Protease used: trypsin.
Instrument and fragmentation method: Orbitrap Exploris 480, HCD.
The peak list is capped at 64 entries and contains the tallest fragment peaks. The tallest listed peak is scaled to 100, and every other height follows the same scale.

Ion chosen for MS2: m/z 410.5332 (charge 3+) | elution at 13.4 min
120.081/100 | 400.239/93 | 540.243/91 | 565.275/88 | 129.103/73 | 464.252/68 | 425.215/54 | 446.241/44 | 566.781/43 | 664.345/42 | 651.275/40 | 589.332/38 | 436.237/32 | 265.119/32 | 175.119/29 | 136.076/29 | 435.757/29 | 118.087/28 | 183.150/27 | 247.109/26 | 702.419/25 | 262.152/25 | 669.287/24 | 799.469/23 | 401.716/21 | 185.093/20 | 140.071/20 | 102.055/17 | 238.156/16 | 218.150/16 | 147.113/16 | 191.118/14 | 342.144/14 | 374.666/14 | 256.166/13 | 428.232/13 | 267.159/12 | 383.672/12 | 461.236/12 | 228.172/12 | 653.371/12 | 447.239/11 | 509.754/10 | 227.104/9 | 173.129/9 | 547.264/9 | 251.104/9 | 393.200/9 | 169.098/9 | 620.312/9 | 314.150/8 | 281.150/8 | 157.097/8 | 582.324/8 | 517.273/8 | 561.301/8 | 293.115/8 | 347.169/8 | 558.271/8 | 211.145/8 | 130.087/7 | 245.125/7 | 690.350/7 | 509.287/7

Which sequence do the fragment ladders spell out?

The uncharged mass of the precursor at m/z 410.5332 (3+) is 1228.578 Da.

Start at 19.018 (water plus a proton) and follow the y series from the C-terminus:
y1 175.119: +156.101 = R
y2 262.152: +87.033 = S
y3 425.215: +163.063 = Y
y4 540.243: +115.028 = D
y5 669.287: +129.044 = E
MH+ minus the last y ion: 560.30 = unidentified residues

b fragments, read from the N-terminus, starting with one proton (1.007):
b ion 464.252: +463.245 = unidentified residues
b ion 561.301: +97.049 = P
b ion 690.350: +129.049 = E

So far the sequence reads [463.245]PEDYSR, with masses in place of the unread parts.

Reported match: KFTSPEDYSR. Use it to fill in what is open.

463.245 Da is KFTS, whose residues add up to 463.243.
Calculated mass 1228.572 Da; observed 1228.578 Da.

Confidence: 0.99
Assignments:
175.119: y1
262.152: y2
425.215: y3
540.243: y4
669.287: y5
383.672: y6^2+
464.252: b4
561.301: b5
690.350: b6
245.125: y2-NH3
651.275: y5-H2O
374.666: y6-H2O^2+
446.241: b4-H2O
102.055: imm(E)
120.081: imm(F)
136.076: imm(Y)